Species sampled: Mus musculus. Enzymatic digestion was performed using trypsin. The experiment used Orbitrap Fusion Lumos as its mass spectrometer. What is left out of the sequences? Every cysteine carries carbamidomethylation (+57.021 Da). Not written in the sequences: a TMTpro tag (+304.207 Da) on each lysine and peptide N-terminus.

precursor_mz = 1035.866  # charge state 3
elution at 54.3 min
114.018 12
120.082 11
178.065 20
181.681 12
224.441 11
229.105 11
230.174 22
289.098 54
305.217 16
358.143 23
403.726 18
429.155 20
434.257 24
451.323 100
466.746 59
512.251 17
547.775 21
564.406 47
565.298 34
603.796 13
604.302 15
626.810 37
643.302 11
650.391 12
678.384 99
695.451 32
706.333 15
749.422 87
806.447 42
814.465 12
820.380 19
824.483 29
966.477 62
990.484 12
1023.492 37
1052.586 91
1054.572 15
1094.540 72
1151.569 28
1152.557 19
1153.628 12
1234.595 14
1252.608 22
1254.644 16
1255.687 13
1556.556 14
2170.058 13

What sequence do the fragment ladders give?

The neutral mass calculated from the precursor m/z 1035.866 and charge 3+ is 3104.576 Da.

y series, C-terminal end first, starting from the mass of water plus a proton (19.018):
y1 451.323: +432.305 = K(+304.21)
y2 564.406: +113.083 = L/I
y3 695.451: +131.045 = M
y4 824.483: +129.032 = E
y6 1052.586: +228.103 = a gap consistent with D + L/I, or E + V, or M + P, or N + N
y7 1153.628: +101.042 = T
Between the last y ion and the whole peptide (MH+): 1951.96 = an unread stretch

b-ion ladder, read starting at the N-terminus, from a single proton (1.007):
b1 434.257: +433.250 = E with the terminal +304.21
b2 565.298: +131.041 = M
b3 678.384: +113.086 = L/I
b4 749.422: +71.038 = A
b5 806.447: +57.025 = G
b6 966.477: +160.030 = C(+57.02)
b7 1023.492: +57.015 = G
b8 1094.540: +71.048 = A
b9 1151.569: +57.029 = G
b10 1252.608: +101.039 = T

From b 1252.608, y 1153.628 and the neutral mass: 700.35 = an unread stretch

These singly charged ions give only part of the sequence: EMLAGCGAGT[gap 700.35]T[gap 228.103]EMLK. Leu and Ile weigh the same, so both are written L.

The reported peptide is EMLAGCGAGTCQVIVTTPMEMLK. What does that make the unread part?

700.35: C[Carbamidomethyl]QVIVT, 700.358 by calculation
228.103: PM, 228.093 by calculation
Whole peptide: calculated 3104.570 Da, measured 3104.576.

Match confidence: confident
Annotated peaks:
  451.323 y1 +K
  564.406 y2 +L
  695.451 y3 +M
  824.483 y4 +E
  1052.586 y6 +PM
  1153.628 y7 +T
  434.257 b1 +E
  565.298 b2 +M
  678.384 b3 +L
  749.422 b4 +A
  806.447 b5 +G
  966.477 b6 +C
  1023.492 b7 +G
  1094.540 b8 +A
  1151.569 b9 +G
  1252.608 b10 +T
  1234.595 b10-H2O
  650.391 a3
  289.098 internal CQ
  358.143 internal PME
  305.217 tag ion